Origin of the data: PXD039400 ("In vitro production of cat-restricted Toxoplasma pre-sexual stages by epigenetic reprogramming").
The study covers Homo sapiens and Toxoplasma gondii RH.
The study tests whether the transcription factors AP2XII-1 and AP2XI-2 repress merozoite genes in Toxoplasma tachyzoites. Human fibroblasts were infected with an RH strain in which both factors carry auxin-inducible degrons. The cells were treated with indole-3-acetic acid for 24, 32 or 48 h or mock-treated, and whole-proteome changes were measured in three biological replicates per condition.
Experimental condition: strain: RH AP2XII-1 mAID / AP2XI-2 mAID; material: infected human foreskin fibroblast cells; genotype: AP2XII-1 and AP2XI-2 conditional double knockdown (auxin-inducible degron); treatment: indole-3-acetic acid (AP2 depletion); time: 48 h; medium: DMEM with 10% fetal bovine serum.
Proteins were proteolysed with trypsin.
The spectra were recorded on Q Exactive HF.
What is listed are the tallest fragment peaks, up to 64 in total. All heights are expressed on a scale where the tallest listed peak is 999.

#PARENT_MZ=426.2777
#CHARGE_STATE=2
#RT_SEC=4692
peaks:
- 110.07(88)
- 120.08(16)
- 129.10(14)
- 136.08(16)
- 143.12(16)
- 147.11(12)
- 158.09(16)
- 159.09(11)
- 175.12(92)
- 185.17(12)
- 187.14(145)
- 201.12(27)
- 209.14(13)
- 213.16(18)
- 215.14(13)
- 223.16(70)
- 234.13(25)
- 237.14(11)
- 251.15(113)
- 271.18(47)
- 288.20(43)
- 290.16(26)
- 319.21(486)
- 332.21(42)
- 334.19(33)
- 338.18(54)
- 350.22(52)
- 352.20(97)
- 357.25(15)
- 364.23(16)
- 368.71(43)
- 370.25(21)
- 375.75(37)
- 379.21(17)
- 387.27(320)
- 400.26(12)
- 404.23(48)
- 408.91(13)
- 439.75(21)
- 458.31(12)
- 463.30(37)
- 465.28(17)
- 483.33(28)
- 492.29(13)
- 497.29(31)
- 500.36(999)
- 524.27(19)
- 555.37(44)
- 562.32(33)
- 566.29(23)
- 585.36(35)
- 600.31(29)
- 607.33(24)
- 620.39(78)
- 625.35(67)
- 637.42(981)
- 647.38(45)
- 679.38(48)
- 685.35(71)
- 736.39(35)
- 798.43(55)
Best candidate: LHLTVLR (prob. 45%); or LHITVLR (prob. 45%)
Precursor neutral mass: 850.541 Da
Ion assignments, assuming the first: 110.07 = imm(H); 158.09 = y_1-NH3; 175.12 = y_1; 223.16 = a_2; 251.15 = b_2; 271.18 = y_2-NH3; 288.20 = y_2; 364.23 = b_3; 370.25 = y_3-NH3; 387.27 = y_3; 465.28 = b_4